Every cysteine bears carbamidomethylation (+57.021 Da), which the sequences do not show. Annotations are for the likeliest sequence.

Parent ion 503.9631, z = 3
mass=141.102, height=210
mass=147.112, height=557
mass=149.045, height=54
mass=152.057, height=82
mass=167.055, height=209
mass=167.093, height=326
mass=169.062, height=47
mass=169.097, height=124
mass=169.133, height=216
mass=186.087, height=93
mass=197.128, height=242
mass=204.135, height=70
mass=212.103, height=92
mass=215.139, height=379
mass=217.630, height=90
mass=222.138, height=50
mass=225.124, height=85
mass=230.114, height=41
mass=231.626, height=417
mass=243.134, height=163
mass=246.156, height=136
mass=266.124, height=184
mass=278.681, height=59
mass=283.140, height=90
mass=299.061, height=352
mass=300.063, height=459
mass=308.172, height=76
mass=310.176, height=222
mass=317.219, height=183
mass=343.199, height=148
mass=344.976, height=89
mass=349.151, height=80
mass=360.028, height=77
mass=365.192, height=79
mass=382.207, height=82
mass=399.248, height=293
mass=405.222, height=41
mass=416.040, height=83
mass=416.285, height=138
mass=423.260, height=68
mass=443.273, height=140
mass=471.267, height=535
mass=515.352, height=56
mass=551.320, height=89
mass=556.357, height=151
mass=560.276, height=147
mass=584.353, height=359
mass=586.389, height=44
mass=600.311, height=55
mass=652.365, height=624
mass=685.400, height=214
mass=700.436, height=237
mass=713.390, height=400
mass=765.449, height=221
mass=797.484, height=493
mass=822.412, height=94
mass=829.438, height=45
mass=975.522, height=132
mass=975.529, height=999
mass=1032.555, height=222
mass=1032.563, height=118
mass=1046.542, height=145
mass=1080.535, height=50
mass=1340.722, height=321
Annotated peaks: 147.112 y1 | 317.219 y3 | 416.285 y4 | 515.352 y5 | 586.389 y6 | 700.436 y7 | 797.484 y8 | 399.248 y8(2+) | 471.267 b5 | 584.353 b6 | 713.390 b7 | 443.273 a5 | 556.357 a6 | 685.400 a7 | 283.140 internal-PNA | 382.207 internal-PNAV
Proposed peptide: SRGGILEPNAVVGIK (0.99)
Formula: C66H116N20O20
Theoretical neutral mass: 1508.8675 Da
Explained intensity: 32%
Cleavages seen: 9 of 14
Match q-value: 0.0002
From protein: Acetyl-CoA carboxylase (pod-2, H2L0M0)
Position in protein: 1977-1991
Species: Caenorhabditis elegans
Measured neutral mass: 1508.867 Da
Order not shown by the fragments: S1-I5, G13-I14

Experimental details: Derived from Caenorhabditis elegans. Sample conditions: material: whole worm lysate, RNA bait pulldown; time: gravid adult; medium: NGM plates with E. coli HB101. Proteins were cut into peptides with trypsin. Instrument for these spectra: Q Exactive. Peaks come from MaxQuant's processed lists, in which most multiply charged fragments are given as 1+.